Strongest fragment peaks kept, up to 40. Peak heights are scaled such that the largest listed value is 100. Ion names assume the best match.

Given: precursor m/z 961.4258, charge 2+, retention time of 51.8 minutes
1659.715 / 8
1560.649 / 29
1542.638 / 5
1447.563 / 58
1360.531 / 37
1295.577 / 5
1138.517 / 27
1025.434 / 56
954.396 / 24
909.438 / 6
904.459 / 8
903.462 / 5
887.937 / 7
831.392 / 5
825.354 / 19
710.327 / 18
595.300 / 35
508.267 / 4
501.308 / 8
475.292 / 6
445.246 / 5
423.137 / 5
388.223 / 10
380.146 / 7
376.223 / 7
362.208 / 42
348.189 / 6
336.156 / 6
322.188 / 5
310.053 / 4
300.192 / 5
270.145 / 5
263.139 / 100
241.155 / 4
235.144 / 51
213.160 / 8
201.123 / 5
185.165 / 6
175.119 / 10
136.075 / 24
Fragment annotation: {"175.119": "y_1", "322.188": "y_2", "508.267": "y_3", "595.300": "y_4", "710.327": "y_5", "825.354": "y_6", "954.396": "y_7", "1025.434": "y_8", "1138.517": "y_9", "1360.531": "y_10", "1447.563": "y_11", "1560.649": "y_12", "1659.715": "y_13", "263.139": "b_2", "362.208": "b_3", "475.292": "b_4", "1542.638": "y_12-18", "235.144": "a_2", "185.165": "VL-28 internal", "201.123": "LS internal", "213.160": "VL internal", "300.192": "VLS internal", "310.053": "SC[Cysteinyl] internal", "376.223": "YVL internal", "423.137": "LSC[Cysteinyl] internal", "136.075": "Y immonium"}
Ranking: {"VYVLSC[Cysteinyl]IAEDDSWFR": "strong, 90%"}
Formula: C85H124N20O27S2
Monoisotopic mass: 1920.8386 Da
Share of listed intensity explained: 87%
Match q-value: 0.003
From protein: Lipocalin-like domain-containing protein (CLI71_06360, A0A2A6EFJ4)
Protein's organism: Prevotella intermedia
Order taken from the database: V1-Y2

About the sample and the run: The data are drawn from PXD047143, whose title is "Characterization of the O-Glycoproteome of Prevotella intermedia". Material from Prevotella intermedia ATCC 25611 = DSM 20706 was analysed. Sample details: strain: ATCC 25611. Proteins were digested with trypsin. Instrument: Orbitrap Fusion Lumos.